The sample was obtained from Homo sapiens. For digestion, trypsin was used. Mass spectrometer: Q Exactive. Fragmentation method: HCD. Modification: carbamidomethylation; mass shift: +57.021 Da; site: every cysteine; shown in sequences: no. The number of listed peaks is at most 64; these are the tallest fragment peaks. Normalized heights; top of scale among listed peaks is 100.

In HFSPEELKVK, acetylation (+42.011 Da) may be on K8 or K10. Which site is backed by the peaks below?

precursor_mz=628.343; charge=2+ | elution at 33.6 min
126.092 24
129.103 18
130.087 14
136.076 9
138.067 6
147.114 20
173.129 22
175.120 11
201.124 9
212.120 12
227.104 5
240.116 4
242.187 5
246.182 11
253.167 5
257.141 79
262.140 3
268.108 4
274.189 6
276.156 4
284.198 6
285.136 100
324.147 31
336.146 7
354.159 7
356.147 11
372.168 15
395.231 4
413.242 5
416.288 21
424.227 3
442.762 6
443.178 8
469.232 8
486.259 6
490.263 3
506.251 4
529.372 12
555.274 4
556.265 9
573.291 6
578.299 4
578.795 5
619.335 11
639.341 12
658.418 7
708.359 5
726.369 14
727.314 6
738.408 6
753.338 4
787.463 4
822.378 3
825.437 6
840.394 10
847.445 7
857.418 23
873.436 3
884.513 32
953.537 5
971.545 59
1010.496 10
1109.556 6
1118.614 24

Checked against y1 at 147.114, y2 at 246.182 and b8 at 1010.496: K8 fits, no fit for K10. Site assignment: K8 (HFSPEELK[+42.0106]VK).

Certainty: probable, 90%
Peak labels:
126.092 K(ac)-17 immonium
129.103 y1-18
130.087 y1-17
147.114 y1
227.104 int. PE
246.182 y2
257.141 a2
284.198 int. LK[+42.0106]
285.136 b2
354.159 b3-18
356.147 int. PEE
372.168 b3
395.231 int. ELK[+42.0106]-18
413.242 int. ELK[+42.0106]
416.288 y3
442.762 y7^2+
443.178 int. SPEE
469.232 int. PEEL
529.372 y4
619.335 precursor-18^2+
639.341 int. PEELK[+42.0106]
658.418 y5
727.314 b6
738.408 int. PEELK[+42.0106]V
787.463 y6
822.378 b7-18
840.394 b7
884.513 y7
953.537 y8-18
971.545 y8
1010.496 b8
1118.614 y9